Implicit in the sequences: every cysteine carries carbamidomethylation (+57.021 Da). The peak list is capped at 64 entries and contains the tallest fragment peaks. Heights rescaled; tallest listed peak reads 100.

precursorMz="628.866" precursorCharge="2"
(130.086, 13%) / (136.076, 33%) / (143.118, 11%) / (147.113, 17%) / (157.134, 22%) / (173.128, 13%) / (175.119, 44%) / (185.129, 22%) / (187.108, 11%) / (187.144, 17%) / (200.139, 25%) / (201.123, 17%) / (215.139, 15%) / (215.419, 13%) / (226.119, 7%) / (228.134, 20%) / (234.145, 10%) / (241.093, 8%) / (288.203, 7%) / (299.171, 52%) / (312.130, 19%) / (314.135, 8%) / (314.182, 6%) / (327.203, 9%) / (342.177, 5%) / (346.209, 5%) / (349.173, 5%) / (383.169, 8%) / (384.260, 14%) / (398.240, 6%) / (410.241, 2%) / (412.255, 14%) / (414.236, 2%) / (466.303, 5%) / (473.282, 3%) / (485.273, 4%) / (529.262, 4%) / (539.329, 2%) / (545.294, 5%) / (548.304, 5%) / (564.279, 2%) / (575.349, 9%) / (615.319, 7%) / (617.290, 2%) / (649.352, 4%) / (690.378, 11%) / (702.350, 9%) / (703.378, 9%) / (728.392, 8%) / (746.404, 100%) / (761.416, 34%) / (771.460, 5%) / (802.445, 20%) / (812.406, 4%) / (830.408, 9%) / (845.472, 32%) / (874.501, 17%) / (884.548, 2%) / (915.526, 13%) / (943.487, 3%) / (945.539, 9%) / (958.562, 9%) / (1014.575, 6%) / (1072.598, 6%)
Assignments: y(8) (746.404), b(3) (299.171), y(9) (845.472), y(2)-H2O (200.139), b(2) (185.129), a(2) (157.134), y(2)-NH3 (201.123), y(1) (147.113), b(4) (412.255), a(4) (384.260), y(1)-NH3 (130.086), y(10) (958.562), int. NIV (327.203), y(8)-H2O (728.392), y(11) (1072.598), y(4) (346.209), y(6) (548.304), y(7) (649.352), int. PTTTGA (529.262), y(9)-H2O++ (414.236)
Peptide candidates: {"ALNIVPTTTGAAK": "99%"}
PTMs: none
Elemental formula: C55H97N15O18
Bonds covered: 8 of 12
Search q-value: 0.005
Observed mass: 1255.717 Da
Residues whose order the peaks leave open: A1-L2, G10-A12

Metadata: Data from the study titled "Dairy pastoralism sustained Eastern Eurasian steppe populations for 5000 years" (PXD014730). Ancient dental calculus from individuals at archaeological sites in the Eastern Eurasian steppe was analysed by shotgun proteomics to detect dietary milk proteins. The aim was to date the onset of ruminant and horse dairying across about 5000 years. Sample details: organism: Homo sapiens (ancient); material: dental calculus; extract: demineralized, SP3 protein extraction. Proteins were proteolysed with trypsin. Mass spectrometer: Q Exactive.